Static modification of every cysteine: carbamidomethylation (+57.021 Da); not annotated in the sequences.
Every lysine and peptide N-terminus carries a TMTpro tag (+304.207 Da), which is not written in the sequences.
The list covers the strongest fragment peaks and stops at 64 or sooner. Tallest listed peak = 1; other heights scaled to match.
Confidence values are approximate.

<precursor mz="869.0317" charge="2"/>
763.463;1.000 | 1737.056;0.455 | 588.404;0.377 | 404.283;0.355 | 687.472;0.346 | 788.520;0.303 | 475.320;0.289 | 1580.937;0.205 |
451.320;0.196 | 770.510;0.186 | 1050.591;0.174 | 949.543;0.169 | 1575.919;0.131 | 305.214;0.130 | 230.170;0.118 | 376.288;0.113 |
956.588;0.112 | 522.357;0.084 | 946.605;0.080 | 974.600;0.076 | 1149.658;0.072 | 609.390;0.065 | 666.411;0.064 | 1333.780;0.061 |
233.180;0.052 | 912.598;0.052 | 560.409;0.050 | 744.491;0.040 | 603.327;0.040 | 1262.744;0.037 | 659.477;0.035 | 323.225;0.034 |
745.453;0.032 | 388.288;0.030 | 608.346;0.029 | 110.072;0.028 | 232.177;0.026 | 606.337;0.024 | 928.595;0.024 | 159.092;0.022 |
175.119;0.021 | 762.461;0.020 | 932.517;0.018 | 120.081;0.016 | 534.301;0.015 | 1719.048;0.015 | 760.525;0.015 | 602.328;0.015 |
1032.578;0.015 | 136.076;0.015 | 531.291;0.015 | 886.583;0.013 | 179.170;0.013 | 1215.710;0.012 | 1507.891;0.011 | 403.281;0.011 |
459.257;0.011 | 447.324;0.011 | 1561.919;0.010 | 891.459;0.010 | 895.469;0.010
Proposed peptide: VALVTWPGSAK [confident]
Modifications: only the fixed ones
Formula: C69[13C]14H135N15[15N]4O20
Theoretical neutral mass: 1736.0482 Da
Precursor error: +0.4 ppm
Matched intensity: 82%
Bonds covered: 10 of 10
Protein match: Syntaxin-4 (STX4, A0A9F2R255)
Position in protein: 23-33
Organism: Python bivittatus
Measured neutral mass: 1736.049 Da
Residues whose order the peaks leave open: none
Explained peaks: immonium W (159.092), whole tag (305.214), a1 (376.288), b1 (404.283), a2 (447.324), y1 (451.320), b2 (475.320), y2 (522.357), a3 (560.409), b3 (588.404), y3 (609.390), a4 (659.477), y4 (666.411), b4 (687.472), y5-H2O (745.453), a5 (760.525), y5 (763.463), b5-H2O (770.510), b5 (788.520), y6-NH3 (932.517), a6 (946.605), y6 (949.543), b6-H2O (956.588), b6 (974.600), y7-H2O (1032.578), y7 (1050.591), y8 (1149.658), b9 (1215.710), y9 (1262.744), y10 (1333.780), precursor (1737.056)

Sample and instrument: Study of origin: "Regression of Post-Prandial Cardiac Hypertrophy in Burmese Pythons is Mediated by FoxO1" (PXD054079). Origin (species): Python bivittatus. The sample: material: heart ventricle tissue; mixed: pooled feeding timepoints (TMT multiplex). For digestion, trypsin was used. Spectra were acquired on Q Exactive HF-X. Fragment m/z values are singly charged equivalents where a charge could be assigned, and as recorded otherwise.